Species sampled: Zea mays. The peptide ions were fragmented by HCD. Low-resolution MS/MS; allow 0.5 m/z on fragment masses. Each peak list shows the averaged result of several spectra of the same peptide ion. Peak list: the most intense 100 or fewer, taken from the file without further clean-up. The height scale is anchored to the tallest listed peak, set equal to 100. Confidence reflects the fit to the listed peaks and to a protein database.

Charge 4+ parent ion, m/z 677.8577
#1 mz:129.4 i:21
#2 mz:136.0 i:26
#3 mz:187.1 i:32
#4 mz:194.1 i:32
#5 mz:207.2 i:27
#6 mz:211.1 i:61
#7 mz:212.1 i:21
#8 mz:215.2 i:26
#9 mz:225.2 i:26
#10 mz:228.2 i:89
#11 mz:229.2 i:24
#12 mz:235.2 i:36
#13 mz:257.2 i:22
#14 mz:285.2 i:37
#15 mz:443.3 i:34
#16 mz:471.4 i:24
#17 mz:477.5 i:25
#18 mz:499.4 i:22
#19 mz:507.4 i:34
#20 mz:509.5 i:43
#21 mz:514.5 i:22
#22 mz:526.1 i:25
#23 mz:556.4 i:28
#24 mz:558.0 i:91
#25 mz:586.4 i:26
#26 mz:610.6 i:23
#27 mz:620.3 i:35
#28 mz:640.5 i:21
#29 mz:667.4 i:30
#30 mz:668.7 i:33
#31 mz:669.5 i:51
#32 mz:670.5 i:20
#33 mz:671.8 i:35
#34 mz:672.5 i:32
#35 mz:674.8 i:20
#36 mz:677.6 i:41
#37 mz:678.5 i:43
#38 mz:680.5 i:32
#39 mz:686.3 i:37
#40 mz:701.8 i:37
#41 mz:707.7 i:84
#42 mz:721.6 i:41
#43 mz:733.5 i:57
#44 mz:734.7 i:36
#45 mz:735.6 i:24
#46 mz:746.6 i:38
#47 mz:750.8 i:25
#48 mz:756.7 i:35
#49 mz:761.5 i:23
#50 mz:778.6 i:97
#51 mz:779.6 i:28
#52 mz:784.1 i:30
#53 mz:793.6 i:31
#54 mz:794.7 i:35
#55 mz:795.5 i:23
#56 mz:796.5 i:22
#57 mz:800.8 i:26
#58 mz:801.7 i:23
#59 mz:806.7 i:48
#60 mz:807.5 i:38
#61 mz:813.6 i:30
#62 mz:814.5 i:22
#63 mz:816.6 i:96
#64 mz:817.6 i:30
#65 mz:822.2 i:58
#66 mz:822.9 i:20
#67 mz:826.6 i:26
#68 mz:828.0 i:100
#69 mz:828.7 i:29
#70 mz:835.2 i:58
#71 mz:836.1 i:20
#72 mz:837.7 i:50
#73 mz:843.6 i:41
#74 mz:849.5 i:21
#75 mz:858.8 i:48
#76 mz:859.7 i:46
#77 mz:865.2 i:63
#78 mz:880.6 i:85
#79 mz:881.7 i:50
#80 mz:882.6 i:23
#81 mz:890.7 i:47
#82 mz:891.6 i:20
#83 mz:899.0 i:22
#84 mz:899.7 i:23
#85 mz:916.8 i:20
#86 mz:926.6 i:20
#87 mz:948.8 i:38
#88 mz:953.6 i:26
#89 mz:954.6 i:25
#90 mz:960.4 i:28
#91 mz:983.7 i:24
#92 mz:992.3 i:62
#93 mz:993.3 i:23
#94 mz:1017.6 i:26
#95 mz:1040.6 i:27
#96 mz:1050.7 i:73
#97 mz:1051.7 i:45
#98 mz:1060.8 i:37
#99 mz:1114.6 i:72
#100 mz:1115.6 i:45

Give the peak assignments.
778.6 = y13^2; 228.2 = b2; 880.6 = y7; 707.7 = y18^3; 1114.6 = y9; 992.3 = y17^2; 835.2 = y14^2; 733.5 = y6; 881.7 = y7 13C; 1115.6 = y9 13C; 721.6 = y12^2; 948.8 = y16^2; 1060.8 = y18^2; 756.7 = y19^3; 620.3 = y5; 671.8 = y11^2; 507.4 = y4; 784.1 = b20^3; 813.6 = b7; 1040.6 = b9; 1017.6 = y8; 215.2 = y2-17; 610.6 = b16^3; 899.0 = y15^2

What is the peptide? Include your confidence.
VQTLFHSVQLNVNNPHFLIM[Oxidation]QGR
Confidence in the match: 0.99